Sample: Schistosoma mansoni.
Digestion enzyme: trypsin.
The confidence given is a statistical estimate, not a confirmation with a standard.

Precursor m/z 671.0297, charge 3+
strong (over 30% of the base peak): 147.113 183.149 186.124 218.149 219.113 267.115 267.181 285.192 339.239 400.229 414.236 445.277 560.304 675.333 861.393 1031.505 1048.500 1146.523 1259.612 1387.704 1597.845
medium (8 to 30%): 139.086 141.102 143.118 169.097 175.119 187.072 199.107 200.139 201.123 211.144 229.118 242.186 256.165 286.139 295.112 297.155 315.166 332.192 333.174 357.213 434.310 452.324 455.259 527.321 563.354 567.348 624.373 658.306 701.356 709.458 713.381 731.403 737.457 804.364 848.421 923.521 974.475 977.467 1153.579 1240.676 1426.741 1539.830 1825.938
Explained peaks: 147.11 is y1, 218.15 is y2, 332.19 is y3, 445.28 is y4, 560.30 is y5, 675.33 is y6, 861.39 is y8, 974.48 is y9, 1031.51 is y10, 1146.52 is y11, 1259.61 is y12, 1387.70 is y13, 1597.85 is y15, 1825.94 is y17, 186.12 is b2, 285.19 is b3, 414.24 is b4, 624.37 is b6, 200.14 is y2-H2O, 201.12 is y2-NH3, 315.17 is y3-NH3, 658.31 is y6-NH3, 169.10 is b2-NH3, 267.18 is b3-H2O, 199.11 is b4-NH3^2, 183.15 is PL-CO internal, 187.07 is GE internal, 211.14 is PL internal, 229.12 is VE internal, 242.19 is LK internal, 286.14 is LDG internal, 339.24 is PLK internal, 357.21 is KVE internal, 452.32 is PLKL internal, 567.35 is PLKLD internal
Top candidate: GKVEPLKLDGLGEN[Deamidated]DLNAK
Certainty: 0.99
Modifications: deamidation on N14; Calculated mass: 2010.0633 Da; Error: +2.0 ppm; Measured neutral mass: 2010.067 Da; Order not shown by the fragments: G1-K2, P5-L6, G12-E13